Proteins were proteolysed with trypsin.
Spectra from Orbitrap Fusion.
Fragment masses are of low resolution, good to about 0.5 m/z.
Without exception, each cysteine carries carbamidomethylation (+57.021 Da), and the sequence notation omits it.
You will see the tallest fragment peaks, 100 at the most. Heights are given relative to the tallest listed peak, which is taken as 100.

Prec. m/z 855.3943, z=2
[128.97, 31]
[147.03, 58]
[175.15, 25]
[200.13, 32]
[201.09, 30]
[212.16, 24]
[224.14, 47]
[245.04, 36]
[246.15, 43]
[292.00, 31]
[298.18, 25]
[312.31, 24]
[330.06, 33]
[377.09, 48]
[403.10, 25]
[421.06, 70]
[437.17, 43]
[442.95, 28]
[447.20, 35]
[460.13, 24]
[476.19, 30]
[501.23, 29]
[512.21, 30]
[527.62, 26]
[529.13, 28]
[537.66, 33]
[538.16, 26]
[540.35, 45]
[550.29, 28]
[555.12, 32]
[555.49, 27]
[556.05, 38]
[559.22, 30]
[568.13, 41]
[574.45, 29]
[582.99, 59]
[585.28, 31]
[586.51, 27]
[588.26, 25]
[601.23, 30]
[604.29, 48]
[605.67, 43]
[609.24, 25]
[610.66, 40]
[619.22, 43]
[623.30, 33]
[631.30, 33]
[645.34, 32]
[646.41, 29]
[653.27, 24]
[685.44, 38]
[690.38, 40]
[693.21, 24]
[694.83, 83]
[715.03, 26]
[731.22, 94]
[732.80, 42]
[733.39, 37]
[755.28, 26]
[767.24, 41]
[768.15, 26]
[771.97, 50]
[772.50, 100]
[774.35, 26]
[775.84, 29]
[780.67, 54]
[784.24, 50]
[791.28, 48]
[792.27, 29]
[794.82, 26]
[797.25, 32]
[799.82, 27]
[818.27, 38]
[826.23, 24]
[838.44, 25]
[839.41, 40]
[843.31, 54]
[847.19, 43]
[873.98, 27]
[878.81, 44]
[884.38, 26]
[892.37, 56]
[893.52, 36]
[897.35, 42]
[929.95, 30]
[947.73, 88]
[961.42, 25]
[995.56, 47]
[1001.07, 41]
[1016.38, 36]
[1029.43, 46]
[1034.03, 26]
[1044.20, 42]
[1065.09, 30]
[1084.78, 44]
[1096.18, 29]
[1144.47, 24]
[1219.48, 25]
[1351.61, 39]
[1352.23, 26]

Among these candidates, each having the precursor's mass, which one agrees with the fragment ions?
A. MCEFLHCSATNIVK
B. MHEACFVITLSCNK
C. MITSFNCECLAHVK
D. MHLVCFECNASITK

Choice A, MCEFLHCSATNIVK.

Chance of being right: 0.99
Ion assignments:
421.06 b3
147.03 y1
892.37 y8
1029.43 y9
246.15 y2
568.13 b4
1351.61 b11
818.27 b6
893.52 y8 isotope
645.34 y6
128.97 y1-H2O
292.00 b2
574.45 y5
550.29 b4-H2O
403.10 b3-H2O
1219.48 b10-H2O
653.27 a5